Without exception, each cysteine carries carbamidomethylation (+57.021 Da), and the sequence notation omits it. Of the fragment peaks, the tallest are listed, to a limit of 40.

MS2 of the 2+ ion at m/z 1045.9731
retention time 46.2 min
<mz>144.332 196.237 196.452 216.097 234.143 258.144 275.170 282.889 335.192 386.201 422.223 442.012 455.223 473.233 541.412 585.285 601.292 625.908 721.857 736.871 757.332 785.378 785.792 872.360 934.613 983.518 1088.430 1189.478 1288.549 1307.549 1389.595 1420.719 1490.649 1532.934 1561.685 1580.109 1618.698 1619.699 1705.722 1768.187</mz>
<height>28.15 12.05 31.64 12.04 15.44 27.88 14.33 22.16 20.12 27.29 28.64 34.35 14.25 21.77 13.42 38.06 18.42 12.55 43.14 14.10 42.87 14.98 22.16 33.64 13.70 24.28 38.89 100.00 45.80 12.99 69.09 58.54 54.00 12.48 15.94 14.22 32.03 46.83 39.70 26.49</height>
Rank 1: SGIQSGATTVTTDDGDYSTSK [high, 99%]
Chemical formula: C84H135N23O39
Calculated mass: 2089.9288 Da
Bond coverage: 15 of 20
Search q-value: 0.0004
Source protein: Junction plakoglobin a (JUP, A0A671TTF4)
Position in protein: 27-47
Protein's organism: Sparus aurata
Precursor neutral mass: 2089.932 Da
Peptide ends: one end was not made by the enzyme
Interpreted peaks:
216.097  internal-QS
234.143  y2
258.144  b3
335.192  y3
386.201  b4
422.223  y4
455.223  b5-H2O
473.233  b5
585.285  y5
601.292  b7
757.332  y7
785.378  b9-H2O
872.360  y8
1088.430  y10
1189.478  y11
1288.549  y12
1389.595  y13
1490.649  y14
1561.685  y15
1618.698  y16
1619.699  y16 isotope
1705.722  y17

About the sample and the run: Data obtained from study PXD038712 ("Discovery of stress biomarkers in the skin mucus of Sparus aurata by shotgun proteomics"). The origin of the sample is Sparus aurata. The sample: material: skin mucus; treatment: hypoxia. The peptides result from digestion with trypsin. For these measurements the instrument was Q Exactive.